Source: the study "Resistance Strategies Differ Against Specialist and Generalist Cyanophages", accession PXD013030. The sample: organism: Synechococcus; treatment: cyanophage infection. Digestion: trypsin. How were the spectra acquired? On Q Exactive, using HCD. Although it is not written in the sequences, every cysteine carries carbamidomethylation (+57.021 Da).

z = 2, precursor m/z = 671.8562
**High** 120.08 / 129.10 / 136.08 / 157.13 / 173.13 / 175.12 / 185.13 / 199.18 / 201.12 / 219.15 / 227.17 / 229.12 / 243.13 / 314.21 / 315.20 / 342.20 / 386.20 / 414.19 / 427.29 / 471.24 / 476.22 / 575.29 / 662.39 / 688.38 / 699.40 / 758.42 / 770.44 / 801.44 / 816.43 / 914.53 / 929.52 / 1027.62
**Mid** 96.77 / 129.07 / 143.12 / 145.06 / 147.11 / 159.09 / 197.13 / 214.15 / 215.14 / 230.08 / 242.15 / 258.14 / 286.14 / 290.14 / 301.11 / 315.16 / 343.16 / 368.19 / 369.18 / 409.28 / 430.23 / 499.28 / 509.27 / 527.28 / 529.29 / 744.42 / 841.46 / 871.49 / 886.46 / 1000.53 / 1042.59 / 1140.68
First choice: AGN(deam)GLLQIVWDR
Probability: 0.98
Mods: deamidation on N3
Theoretical neutral mass: 1341.7041 Da
Error: -4.7 ppm
Intensity explained: 34%
Bond coverage: 9 of 11
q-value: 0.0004
Observed mass: 1341.698 Da
Stretches of unproven order: A1-G2, N3-G4
Fragment assignments:
- 816.43: y6
- 929.52: y7
- 575.29: y4
- 688.38: y5
- 175.12: y1
- 476.22: y3
- 386.20: a5
- 414.19: b5
- 290.14: y2
- 129.07: b2
- 1042.59: y8
- 343.16: int GN(deam)GL
- 301.11: b4
- 286.14: int N(deam)GL
- 159.09: imm(W)
- 499.28: a6
- 509.27: b6-18
- 230.08: int GN(deam)G
- 527.28: b6